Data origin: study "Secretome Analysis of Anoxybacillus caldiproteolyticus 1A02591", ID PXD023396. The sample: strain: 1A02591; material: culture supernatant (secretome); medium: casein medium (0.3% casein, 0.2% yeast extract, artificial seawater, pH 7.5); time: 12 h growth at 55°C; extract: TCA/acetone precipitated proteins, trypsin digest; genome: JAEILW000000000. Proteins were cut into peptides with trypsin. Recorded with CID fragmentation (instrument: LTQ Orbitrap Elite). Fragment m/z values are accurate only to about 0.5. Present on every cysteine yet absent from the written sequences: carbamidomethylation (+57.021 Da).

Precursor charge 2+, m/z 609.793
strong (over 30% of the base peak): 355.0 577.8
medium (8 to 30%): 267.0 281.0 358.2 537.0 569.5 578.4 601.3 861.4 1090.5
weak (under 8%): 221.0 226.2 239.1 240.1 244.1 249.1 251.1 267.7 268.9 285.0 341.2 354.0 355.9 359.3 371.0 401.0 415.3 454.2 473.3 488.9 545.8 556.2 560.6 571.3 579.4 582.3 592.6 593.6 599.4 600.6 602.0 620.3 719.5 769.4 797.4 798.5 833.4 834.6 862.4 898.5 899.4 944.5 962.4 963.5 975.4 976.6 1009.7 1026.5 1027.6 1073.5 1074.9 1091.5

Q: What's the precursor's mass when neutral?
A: It comes to 1217.571 Da, via (m/z − 1.00728) × 2.

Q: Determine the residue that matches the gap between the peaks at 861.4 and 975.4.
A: The residue matching the gap of 114.0 is asparagine (N), residue mass 114.0.

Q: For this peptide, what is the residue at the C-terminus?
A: Lysine (K)

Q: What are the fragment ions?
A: 244.1 (y2 +PK), 473.3 (y4 +DN), 620.3 (y5 +M[+15.9949]), 962.4 (y8 +ENV), 1090.5 (y9 +Q), 545.8 (y9^2+), 861.4 (b7), 975.4 (b8 +N), 341.2 (y3-NH3), 1073.5 (y9-NH3), 358.2 (y3 or a3), 537.0 (b9^2+ or y9-H2O^2+), 862.4 (b7 isotope), 963.5 (y8 isotope), 976.6 (b8 isotope), 1091.5 (y9 isotope)

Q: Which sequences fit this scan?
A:
  KQENVM[+15.9949]DNPK, 99%

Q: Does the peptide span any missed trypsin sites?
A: It contains 1, located after K1.

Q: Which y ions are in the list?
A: y2, y4, y5, y8 and y9.

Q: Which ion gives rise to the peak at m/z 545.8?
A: m/z 545.8 is assigned as y9^2+, that is, the last 9 residues (QENVMDNPK), charge 2+.